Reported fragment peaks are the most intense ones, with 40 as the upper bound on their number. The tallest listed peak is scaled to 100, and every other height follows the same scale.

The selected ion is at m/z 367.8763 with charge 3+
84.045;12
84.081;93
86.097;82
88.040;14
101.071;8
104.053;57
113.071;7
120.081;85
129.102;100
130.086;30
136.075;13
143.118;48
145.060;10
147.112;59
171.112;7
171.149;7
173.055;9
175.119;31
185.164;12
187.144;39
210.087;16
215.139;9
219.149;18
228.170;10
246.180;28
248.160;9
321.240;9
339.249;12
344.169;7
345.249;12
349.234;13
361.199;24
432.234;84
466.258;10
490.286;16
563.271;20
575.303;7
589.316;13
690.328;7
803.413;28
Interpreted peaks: 147.112: y1, 246.180: y2, 345.249: y3, 575.303: y5, 690.328: y6, 803.413: y7, 466.258: y8 2+, 171.112: b2, 129.102: y1-H2O, 130.086: y1-NH3, 228.170: y2-H2O, 143.118: a2, 84.081: imm. K-NH3, 86.097: imm. L/I, 88.040: imm. D
Suggested sequence: AVKLDDDVVK
Assignment confidence: 99%
PTMs: none
Share of listed intensity explained: 50%
Bond coverage: 7 of 9
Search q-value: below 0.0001
Protein match: Glycine--tRNA ligase 1, mitochondrial (GRS1, P38088)
Species: Saccharomyces cerevisiae
Neutral mass: 1100.607 Da

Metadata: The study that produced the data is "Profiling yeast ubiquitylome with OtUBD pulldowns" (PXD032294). The sample was prepared from Saccharomyces cerevisiae. Sample details: material: whole cell lysate, affinity pulldown eluate; medium: YPD; time: mid-exponential phase. The peptides come from proteins digested with trypsin. Which instrument? Q Exactive.